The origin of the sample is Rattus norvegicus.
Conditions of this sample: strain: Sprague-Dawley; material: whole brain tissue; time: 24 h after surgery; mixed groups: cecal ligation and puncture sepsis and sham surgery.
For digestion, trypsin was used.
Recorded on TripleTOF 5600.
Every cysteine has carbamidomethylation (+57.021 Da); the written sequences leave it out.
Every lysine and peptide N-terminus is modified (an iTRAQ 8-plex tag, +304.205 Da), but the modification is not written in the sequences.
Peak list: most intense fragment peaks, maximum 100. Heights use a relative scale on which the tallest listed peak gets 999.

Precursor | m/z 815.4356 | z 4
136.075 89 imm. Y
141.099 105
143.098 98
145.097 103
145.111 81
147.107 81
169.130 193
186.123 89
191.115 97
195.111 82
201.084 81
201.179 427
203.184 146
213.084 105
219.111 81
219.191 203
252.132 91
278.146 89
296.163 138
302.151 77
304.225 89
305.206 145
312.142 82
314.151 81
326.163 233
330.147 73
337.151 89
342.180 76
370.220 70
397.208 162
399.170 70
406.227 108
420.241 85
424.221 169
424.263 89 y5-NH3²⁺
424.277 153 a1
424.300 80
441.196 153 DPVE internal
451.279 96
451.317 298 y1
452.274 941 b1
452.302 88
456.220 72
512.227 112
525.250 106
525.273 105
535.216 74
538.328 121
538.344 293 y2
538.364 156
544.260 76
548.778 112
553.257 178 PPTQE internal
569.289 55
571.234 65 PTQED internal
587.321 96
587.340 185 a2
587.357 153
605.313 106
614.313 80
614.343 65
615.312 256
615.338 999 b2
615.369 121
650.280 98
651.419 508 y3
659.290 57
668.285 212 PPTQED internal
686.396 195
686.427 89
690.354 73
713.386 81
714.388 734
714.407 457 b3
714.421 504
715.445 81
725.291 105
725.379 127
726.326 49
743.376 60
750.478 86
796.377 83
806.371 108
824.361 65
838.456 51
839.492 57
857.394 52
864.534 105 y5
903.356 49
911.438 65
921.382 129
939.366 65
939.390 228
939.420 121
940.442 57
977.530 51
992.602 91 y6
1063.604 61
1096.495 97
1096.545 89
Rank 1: FYVPPTQEDGVDPVEAFAQNVLSK, 90%
PTMs: only the fixed ones
Calculated monoisotopic mass: 3257.7070 Da
Species: Rattus norvegicus
Observed mass: 3257.713 Da